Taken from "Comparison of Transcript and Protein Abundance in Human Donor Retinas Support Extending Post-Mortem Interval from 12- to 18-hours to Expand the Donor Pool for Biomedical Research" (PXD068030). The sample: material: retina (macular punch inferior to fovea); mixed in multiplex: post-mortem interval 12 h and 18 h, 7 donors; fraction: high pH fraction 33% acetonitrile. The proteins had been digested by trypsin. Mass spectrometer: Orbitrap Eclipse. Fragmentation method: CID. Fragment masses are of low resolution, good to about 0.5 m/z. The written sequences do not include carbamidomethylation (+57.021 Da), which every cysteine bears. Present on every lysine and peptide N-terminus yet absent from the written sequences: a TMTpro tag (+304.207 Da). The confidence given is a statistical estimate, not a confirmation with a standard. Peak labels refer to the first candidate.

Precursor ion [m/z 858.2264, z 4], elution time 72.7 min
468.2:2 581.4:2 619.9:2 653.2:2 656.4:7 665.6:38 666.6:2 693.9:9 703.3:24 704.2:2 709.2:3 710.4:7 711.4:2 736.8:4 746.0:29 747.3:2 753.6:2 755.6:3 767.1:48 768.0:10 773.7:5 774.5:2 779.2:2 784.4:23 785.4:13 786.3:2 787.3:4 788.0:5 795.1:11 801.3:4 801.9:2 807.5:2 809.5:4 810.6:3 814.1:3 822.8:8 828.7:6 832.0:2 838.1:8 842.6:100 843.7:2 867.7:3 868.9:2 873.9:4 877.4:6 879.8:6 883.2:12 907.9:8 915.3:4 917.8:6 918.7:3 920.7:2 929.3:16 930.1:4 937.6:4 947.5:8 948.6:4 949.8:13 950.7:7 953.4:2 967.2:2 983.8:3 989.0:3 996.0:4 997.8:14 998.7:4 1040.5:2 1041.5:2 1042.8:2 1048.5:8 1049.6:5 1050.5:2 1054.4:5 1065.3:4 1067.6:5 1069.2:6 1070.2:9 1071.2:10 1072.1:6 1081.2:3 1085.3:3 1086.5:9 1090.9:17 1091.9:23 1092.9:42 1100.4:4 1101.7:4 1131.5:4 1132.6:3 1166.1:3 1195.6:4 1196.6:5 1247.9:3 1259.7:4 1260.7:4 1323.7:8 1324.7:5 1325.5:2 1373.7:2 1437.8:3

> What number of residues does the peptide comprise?
23 residues long.

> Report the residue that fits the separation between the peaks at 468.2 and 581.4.
Peak-to-peak difference 113.2; matches leucine or isoleucine (L/I), residue mass 113.1.

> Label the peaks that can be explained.
784.4 y7 | 947.5 y8 | 1048.5 y9 | 1195.6 y10 | 949.8 y16^2 | 907.9 y20^3 | 468.2 b1 | 581.4 b2 | 809.5 b4 | 937.6 b5 | 1100.4 b6 | 767.1 b7^2 | 997.8 b11^2 | 665.6 b11^3 | 703.3 b12^3 | 746.0 b13^3 | 795.1 b14^3 | 929.3 b10^2 or y8-H2O | 785.4 y7 iso1 | 948.6 y8 iso1 | 1049.6 y9 iso1

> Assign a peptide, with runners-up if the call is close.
{"YLEVQYKPQVHIQM(+15.99)TYPLQGLTR": "very strong, 99%"}

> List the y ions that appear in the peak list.
y7, y8, y9, y10, y16 and y20.

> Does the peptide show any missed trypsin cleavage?
None.

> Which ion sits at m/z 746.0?
That peak, m/z 746.0, is b13^3: the first 13 residues (YLEVQYKPQVHIQ), charge 3+.